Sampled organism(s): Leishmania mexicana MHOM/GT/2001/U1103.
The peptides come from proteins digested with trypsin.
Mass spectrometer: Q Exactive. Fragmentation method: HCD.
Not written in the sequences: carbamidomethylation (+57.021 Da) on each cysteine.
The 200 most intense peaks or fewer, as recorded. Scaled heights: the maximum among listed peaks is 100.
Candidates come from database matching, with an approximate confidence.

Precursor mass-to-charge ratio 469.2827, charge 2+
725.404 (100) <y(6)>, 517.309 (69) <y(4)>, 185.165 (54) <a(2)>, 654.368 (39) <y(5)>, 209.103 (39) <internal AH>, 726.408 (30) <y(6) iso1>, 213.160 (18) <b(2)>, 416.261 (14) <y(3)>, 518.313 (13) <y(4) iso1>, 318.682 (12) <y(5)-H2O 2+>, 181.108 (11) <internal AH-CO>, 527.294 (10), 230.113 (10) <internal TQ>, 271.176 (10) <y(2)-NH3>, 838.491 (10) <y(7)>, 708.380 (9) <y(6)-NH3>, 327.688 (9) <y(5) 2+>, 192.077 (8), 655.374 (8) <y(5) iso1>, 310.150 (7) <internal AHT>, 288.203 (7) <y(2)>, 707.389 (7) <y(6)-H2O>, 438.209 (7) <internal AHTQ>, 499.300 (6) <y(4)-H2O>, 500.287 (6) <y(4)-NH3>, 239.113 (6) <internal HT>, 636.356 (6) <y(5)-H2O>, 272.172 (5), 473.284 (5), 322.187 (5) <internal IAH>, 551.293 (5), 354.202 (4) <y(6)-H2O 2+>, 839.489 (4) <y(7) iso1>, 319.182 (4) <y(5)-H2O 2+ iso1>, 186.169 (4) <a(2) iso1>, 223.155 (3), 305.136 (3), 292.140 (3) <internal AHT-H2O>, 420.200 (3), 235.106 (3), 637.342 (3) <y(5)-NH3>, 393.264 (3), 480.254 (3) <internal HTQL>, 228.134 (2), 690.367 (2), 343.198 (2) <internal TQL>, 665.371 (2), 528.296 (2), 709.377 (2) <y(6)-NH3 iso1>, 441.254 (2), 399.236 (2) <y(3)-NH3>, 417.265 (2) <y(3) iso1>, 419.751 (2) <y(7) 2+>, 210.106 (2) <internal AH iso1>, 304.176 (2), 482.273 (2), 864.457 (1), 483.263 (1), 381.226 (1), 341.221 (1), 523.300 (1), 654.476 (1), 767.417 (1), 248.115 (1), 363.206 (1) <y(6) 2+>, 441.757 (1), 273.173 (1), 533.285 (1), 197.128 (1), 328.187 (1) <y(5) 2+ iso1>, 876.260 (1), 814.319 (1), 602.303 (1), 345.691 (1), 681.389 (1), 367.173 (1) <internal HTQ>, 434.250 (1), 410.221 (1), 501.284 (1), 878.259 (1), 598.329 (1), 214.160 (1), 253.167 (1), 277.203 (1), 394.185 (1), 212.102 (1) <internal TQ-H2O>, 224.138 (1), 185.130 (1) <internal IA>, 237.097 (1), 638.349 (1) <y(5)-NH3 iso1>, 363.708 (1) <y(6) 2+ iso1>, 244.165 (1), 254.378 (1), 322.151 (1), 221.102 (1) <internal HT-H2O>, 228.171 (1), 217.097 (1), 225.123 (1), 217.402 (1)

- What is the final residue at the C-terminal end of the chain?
  Arginine [R].

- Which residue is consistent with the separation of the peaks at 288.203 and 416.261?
  The gap comes to 128.058. The residue that fits is glutamine (Q), residue mass 128.059.

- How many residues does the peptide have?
  Its length is 8 residues.

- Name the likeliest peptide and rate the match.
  {"VIAHTQLR": "99%"}

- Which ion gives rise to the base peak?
  m/z 725.404 is due to y(6), that is, the last 6 residues (AHTQLR), charge 1+.